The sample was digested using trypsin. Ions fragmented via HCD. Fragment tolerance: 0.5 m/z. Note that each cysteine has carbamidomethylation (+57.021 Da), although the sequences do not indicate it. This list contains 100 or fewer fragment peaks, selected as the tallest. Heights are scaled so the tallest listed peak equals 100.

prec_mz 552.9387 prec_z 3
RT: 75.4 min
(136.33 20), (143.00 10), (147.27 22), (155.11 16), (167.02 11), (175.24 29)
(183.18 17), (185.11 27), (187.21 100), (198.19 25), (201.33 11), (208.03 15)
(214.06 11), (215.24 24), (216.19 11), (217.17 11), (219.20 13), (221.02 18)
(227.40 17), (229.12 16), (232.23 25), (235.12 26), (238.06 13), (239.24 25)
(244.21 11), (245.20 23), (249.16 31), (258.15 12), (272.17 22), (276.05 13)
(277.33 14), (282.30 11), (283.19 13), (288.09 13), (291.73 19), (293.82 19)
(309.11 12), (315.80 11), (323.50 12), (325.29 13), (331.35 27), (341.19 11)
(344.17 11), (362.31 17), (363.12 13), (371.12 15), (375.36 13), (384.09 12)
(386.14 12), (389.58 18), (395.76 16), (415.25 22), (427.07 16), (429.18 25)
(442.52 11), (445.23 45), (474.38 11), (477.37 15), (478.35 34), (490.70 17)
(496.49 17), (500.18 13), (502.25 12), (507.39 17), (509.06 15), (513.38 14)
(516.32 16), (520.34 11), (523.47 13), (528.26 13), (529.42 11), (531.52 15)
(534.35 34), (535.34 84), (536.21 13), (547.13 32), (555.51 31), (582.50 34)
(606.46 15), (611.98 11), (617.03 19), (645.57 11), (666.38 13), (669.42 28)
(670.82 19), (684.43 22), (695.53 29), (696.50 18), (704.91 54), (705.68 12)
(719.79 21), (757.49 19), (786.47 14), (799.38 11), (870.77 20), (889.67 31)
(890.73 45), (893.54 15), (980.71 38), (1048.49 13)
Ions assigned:
y1 +R 175.24
y4 +AAQ 445.23
y5 +H 582.50
y6 +L 695.53
y9 +DAV 980.71
y11 2+ +EL 611.98
y13 2+ +AD 704.91
b2 +M(ox)T 249.16
Putative peptide: M(ox)TADELDAVLHAAQR
Probability: 0.99
Lower-ranked matches: nothing close
Modified residues: oxidation on M1 | Molecular formula: C68H113N21O25S | Calculated monoisotopic mass: 1655.7937 Da | Explained intensity: 14% | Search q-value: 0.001 | Neutral mass: 1655.794 Da | Residues the ladder does not order: M1-T2, A3-D4, E5-L6, D7-V9, A12-Q14